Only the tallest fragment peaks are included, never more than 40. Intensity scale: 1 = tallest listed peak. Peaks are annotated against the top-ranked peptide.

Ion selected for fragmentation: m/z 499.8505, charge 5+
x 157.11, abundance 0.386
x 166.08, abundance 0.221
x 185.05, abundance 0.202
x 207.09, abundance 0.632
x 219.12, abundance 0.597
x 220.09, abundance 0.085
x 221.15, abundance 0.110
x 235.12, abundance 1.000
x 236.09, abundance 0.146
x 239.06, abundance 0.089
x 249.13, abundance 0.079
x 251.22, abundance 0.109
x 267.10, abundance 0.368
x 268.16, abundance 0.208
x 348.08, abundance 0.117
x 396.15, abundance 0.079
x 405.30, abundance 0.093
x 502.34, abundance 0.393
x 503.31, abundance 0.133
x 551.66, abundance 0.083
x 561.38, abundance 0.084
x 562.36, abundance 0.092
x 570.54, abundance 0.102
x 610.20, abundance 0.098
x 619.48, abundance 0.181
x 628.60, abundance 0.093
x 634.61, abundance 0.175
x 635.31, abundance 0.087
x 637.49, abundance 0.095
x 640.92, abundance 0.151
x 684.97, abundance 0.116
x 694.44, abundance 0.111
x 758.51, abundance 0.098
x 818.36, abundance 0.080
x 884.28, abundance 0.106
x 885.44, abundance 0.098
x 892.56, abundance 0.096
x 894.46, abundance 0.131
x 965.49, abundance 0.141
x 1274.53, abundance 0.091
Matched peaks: 268.16 y2 +LK[+8.0142], 405.30 y3 +H, 502.34 y4 +P, 894.46 y7 +NMF, 965.49 y8 +A, 551.66 y9(2+) +H, 1274.53 y11 +GD, 694.44 y12(2+) +I, 561.38 y14(3+) +FF, 640.92 y16(3+) +HT, 185.05 b2 +LA, 348.08 b3 +Y, 251.22 y2-NH3, 157.11 a2, 503.31 y4 iso1
Call: LAYMPHTFFIGDHANMFPHLK[+8.0142]
Est. probability: 99%
Molecular formula: C112[13C]6H167N27[15N]2O27S2
Monoisotopic mass: 2494.2170 Da
Precursor error: -0.3 ppm
Cleavages seen: 12 of 20
Species: Homo sapiens
Precursor neutral mass: 2494.216 Da

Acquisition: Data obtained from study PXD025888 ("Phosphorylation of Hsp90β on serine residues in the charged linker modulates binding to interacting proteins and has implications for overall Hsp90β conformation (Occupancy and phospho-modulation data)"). The sample analysed here came from Homo sapiens. Mass spectrometer used: Orbitrap Fusion. MS2 resolution: low (0.5 m/z tolerance).